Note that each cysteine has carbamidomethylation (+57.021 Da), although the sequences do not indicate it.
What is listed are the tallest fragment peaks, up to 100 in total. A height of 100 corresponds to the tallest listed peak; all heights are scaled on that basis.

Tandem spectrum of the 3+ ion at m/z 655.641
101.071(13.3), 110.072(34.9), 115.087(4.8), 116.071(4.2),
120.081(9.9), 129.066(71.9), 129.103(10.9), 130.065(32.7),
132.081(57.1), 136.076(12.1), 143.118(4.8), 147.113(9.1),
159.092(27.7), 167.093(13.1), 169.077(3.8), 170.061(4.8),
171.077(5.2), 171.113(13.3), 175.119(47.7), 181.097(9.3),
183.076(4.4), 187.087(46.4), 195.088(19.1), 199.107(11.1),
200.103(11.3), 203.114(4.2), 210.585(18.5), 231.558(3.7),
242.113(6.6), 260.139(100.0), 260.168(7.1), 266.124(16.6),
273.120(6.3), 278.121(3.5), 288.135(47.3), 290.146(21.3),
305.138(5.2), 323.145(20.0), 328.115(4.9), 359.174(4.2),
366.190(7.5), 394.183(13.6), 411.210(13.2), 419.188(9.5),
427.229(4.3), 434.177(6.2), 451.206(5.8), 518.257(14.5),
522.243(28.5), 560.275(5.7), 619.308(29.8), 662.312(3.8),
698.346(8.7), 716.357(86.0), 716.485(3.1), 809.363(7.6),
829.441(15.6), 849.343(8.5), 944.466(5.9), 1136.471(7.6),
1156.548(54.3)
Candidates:
* TWAQGHQPDDLPTVEDR - secure
Modifications: none; Elemental formula: C84H125N25O30; Calculated monoisotopic mass: 1963.9024 Da; Share of listed intensity explained: 62%; Backbone bonds with an ion: 11 of 16; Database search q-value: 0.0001; Protein: DUF72 domain-containing protein (H16_A0058, Q0KFL1); Location: 245-261; Protein's organism: Cupriavidus necator; Order not shown by the fragments: T1-W2, Q4-Q7, P8-D9
Marked peaks: y1 +R = 175.119 | y2 +D = 290.146 | y3 +E = 419.188 | y4 +V = 518.257 | y5 +T = 619.308 | y6 +P = 716.357 | y7 +L = 829.441 | y8 +D = 944.466 | y10 +PD = 1156.548 | b2 +TW = 288.135 | b3 +A = 359.174 | b7 = 809.363 | b10 +PDD = 1136.471 | y2-17 = 273.120 | y6-18 = 698.346 | a2 = 260.139 | int(GH-28) = 167.093 | int(PT-28) = 171.113 | int(PT-18) = 181.097 | int(GH) = 195.088 | int(PT) = 199.107 | int(AQ) = 200.103 | int(HQ) = 266.124 | int(QGH) = 323.145 | int(PDD) = 328.115 | int(AQGH) = 394.183 | int(QGHQ) = 451.206 | immonium Q = 101.071 | immonium H = 110.072 | immonium W = 159.092

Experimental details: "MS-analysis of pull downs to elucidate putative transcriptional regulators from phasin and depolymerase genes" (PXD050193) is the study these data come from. Species of origin: Cupriavidus necator H16. Promoter pull-down assays with crude protein extracts of a Ralstonia eutropha (Cupriavidus necator) H16-derived PHA copolymer-producing strain were used to find putative transcriptional regulators of the phasin gene phaP1 and the depolymerase genes phaZ3 and phaZ5. Extracts came from the growth phase (24 h, basal PHA) and the PHA-accumulation phase (72 h) on canola oil. Sample conditions: strain: Re2058/pCB113 (derived from H16); material: promoter pull-down eluate from crude protein extract; medium: mineral salts medium with canola oil and urea; treatment: promoter DNA pull-down. The digestion used trypsin. Measured on Q Exactive HF. The software merged each recognised isotope cluster into one peak at charge 1.